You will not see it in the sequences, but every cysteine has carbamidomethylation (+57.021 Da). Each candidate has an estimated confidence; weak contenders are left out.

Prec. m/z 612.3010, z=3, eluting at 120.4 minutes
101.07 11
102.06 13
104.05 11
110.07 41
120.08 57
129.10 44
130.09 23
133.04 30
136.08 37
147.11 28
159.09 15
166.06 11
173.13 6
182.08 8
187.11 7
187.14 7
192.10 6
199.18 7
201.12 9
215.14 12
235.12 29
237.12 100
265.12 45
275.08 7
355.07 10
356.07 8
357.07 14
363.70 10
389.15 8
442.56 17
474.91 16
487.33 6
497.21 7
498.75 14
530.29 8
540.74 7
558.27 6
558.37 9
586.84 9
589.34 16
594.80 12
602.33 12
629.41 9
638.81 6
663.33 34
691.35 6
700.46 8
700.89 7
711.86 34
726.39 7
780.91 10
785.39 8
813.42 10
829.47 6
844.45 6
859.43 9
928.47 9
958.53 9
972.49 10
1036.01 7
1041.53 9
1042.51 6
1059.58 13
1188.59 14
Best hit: GGCCEVITEEAAAALRK (fairly confident, 90%)
Elemental formula: C74H127N23O27S2
Matched intensity: 23%
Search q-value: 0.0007
Taxon: Homo sapiens
Neutral mass: 1833.881 Da
Stretches of unproven order: G1-C3, E5-V6, E10-A11, A14-R16
Peak annotations: {"y1": 147.11, "y4": 487.33, "y5": 558.37, "y6": 629.41, "y8": 829.47, "y9": 958.53, "y10": 1059.58, "y10++": 530.29, "y11++": 586.84, "y13++": 700.89, "y14++": 780.91, "b3": 275.08, "y1-H2O": 129.10, "y1-NH3": 130.09, "immonium E": 102.06, "immonium C(cam)": 133.04}

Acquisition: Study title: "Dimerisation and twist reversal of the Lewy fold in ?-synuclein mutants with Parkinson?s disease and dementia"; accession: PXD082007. The sample comes from Homo sapiens. Sample conditions: material: brain; extract: sarkosyl-insoluble fraction; method: label-free LC-MS/MS, Q Exactive Plus. The peptides result from digestion with trypsin. Fragmentation type: HCD.